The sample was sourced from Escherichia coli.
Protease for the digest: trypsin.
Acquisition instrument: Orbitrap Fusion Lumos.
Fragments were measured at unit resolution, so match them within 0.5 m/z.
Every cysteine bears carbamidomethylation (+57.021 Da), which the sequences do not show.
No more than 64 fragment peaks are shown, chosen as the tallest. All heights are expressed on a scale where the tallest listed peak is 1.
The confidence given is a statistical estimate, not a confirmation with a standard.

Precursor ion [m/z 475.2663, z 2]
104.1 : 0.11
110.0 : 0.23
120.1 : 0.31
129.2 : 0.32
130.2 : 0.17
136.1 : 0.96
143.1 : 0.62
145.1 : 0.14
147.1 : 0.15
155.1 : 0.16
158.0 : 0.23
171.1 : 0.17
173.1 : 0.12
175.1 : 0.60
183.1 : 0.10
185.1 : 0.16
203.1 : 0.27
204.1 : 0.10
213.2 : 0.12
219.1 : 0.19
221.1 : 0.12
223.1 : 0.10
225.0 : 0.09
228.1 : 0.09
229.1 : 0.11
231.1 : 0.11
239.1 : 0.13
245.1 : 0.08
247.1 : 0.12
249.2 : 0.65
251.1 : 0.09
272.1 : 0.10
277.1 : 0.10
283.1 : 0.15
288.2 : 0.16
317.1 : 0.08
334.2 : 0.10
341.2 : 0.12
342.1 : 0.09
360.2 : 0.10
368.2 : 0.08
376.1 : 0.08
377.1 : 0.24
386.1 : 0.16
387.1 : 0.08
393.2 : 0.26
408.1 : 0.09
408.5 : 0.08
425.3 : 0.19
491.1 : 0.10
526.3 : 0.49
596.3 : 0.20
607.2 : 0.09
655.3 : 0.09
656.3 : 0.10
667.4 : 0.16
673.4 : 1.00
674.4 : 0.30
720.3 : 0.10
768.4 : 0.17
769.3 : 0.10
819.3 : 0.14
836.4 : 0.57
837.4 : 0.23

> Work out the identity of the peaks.
m/z 175.1: y1
m/z 288.2: y2
m/z 425.3: y3
m/z 526.3: y4
m/z 673.4: y5
m/z 836.4: y6
m/z 277.1: b2
m/z 158.0: y1-NH3
m/z 656.3: y5-NH3
m/z 249.2: a2
m/z 110.0: H immonium
m/z 120.1: F immonium
m/z 136.1: Y immonium
m/z 674.4: y5+i
m/z 837.4: y6+i

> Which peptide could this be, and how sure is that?
IYFTHLR (confident, 99%)

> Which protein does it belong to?
Mannonate dehydratase (uxuA, Q8XEG9), residues 294 to 300.